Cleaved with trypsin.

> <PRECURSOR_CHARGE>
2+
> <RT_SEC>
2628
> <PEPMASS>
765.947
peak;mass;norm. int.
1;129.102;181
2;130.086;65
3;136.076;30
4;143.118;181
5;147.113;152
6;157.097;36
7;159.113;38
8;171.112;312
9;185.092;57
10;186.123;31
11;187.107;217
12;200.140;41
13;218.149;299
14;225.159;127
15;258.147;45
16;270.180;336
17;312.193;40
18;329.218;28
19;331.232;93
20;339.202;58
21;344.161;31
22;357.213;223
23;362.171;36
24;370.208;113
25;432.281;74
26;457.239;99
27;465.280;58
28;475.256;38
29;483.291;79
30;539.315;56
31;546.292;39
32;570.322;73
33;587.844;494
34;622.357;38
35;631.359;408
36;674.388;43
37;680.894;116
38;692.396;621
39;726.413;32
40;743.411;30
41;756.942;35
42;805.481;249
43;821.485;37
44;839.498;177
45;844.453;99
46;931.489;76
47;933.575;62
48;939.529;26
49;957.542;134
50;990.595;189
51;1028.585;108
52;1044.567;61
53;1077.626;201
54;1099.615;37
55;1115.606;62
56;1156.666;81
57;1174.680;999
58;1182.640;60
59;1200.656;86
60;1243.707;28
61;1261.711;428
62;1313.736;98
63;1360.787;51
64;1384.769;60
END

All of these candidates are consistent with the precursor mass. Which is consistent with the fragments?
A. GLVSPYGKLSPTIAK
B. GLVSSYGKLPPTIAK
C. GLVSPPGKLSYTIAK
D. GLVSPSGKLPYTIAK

Option D: GLVSPSGKLPYTIAK. For the b and y ions, the match counts are 19 for A, 17 for B, 19 for C and 25 for D.

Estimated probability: 99%
Peak assignments:
| m/z | ion |
|---|---|
| 1174.680 | y11 |
| 692.396 | y6 |
| 587.844 | y11++ |
| 1261.711 | y12 |
| 631.359 | y12++ |
| 270.180 | b3 |
| 171.112 | b2 |
| 218.149 | y2 |
| 805.481 | y7 |
| 357.213 | b4 |
| 187.107 | int VS |
| 1077.626 | y10 |
| 990.595 | y9 |
| 143.118 | a2 |
| 129.102 | y1-H2O |
| 839.498 | b9 |
| 147.113 | y1 |
| 680.894 | y13++ |
| 370.208 | int PSGK |
| 1313.736 | b13 |
| 331.232 | y3 |
| 1200.656 | b12 |
| 1156.666 | y11-H2O |
| 483.291 | int PSGKL |
| 432.281 | y4 |
| 130.086 | y1-NH3 |
| 933.575 | y8 |
| 1384.769 | b14 |
| 1182.640 | b12-H2O |
| 339.202 | b4-H2O |
| 185.092 | int SP |
| 539.315 | y10++ |
| 1360.787 | y13 |
| 674.388 | y6-H2O |
| 200.140 | y2-H2O |
| 546.292 | int PYTIA |
| 475.256 | int LPYT |
| 622.357 | y12-H2O++ |
| 159.113 | int VS-CO |
| 1099.615 | b11 |
| 821.485 | b9-H2O |
| 362.171 | int PYT |
| 157.097 | int SP-CO |
| 756.942 | prec-H2O++ |
| 726.413 | b8 |
| 344.161 | int PYT-H2O |
| 186.123 | int GK |
| 136.076 | imm. Y |
| 329.218 | a4 |
| 1243.707 | y12-H2O |